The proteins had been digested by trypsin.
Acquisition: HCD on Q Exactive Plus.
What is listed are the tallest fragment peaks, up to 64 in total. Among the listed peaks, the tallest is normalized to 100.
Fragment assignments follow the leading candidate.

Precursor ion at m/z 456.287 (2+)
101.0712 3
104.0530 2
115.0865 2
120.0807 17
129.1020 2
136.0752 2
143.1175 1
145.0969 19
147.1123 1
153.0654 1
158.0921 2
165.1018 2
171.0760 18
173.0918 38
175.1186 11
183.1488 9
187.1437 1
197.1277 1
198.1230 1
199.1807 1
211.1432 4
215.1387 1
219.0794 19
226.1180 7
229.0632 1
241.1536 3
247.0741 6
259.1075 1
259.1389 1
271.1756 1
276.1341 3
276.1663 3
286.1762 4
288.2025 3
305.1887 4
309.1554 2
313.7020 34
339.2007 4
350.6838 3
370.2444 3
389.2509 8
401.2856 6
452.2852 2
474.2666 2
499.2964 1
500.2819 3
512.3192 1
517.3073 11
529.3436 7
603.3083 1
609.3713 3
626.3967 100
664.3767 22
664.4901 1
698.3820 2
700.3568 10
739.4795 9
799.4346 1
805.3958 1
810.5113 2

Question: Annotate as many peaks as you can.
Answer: 175.1186 (y1); 288.2025 (y2); 401.2856 (y3); 529.3436 (y4); 626.3967 (y5); 313.7020 (y5^2+); 739.4795 (y6); 370.2444 (y6^2+); 810.5113 (y7); 173.0918 (b2); 286.1762 (b3); 158.0921 (y1-17); 271.1756 (y2-17); 512.3192 (y4-17); 609.3713 (y5-17); 305.1887 (y5-17^2+); 145.0969 (a2); 183.1488 (IP-28 internal); 198.1230 (PQ-28 internal); 211.1432 (IP internal); 226.1180 (PQ internal); 339.2007 (IPQ internal); 452.2852 (IPQI internal); 101.0712 (imm(Q))

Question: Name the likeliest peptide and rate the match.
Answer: TAIPQILR (firm)